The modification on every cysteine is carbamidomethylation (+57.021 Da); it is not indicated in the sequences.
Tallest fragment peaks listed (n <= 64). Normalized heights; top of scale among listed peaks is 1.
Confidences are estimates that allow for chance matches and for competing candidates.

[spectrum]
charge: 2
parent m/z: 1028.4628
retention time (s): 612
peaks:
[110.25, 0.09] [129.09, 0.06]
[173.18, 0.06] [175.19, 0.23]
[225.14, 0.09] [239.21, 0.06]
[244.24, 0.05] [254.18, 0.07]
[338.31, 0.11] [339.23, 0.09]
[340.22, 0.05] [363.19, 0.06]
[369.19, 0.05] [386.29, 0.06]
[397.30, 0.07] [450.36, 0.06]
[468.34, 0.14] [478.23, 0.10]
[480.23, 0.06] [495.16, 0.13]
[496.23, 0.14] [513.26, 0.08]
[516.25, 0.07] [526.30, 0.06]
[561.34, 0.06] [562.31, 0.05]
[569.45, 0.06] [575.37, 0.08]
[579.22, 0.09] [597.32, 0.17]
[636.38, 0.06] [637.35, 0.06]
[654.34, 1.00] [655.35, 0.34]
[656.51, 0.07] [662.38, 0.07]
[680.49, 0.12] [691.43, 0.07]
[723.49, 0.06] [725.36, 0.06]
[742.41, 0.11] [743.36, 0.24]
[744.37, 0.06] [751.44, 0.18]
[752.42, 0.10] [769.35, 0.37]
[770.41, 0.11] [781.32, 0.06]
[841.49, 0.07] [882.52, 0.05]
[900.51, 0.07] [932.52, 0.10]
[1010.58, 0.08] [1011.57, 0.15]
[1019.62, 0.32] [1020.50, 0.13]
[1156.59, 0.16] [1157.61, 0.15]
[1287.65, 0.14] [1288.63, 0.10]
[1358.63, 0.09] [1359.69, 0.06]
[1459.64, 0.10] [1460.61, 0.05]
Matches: {"VTASHTTAMHSYN(deam)GAYTSR": 0.98}
Mods: deamidation on N13 | Elemental formula: C86H130N26O31S | Calculated monoisotopic mass: 2054.9116 Da | Precursor error: -0.3 ppm | Matched intensity: 61% | Protein match: Cytosine deaminase (codA, P25524) | Position in protein: 243-261 | Taxon: Escherichia coli | Precursor neutral mass: 2054.911 Da | Order not shown by the fragments: V1-H5, A8-M9, H10-S11, G14-A15, T17-S18
Peak labels:
- 175.19: y1
- 363.19: y3
- 526.30: y4
- 654.34: y6
- 769.35: y7
- 932.52: y8
- 1156.59: y10
- 1358.63: y12
- 496.23: b5
- 900.51: b9
- 636.38: y6-H2O
- 637.35: y6-NH3
- 254.18: b3-H2O
- 478.23: b5-H2O
- 751.44: b8-H2O
- 882.52: b9-H2O
- 173.18: a2
- 468.34: a5
- 569.45: a6
- 579.22: b6-H2O or y5-H2O
- 597.32: y5 or b6
- 1287.65: y11 or b12
- 1459.64: y13 or b14
- 1019.62: parent-H2O++
- 110.25: imm. H
- 655.35: y6 isotope
- 752.42: b8-H2O isotope
- 770.41: y7 isotope
- 1359.69: y12 isotope

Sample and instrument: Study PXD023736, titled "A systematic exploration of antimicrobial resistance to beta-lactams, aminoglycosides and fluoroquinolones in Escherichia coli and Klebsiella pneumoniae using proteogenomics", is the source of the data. Organism: Escherichia coli. The digesting enzyme was trypsin. MS2 spectra: HCD, acquired on Orbitrap Fusion Lumos. Fragment masses are of low resolution, good to about 0.5 m/z.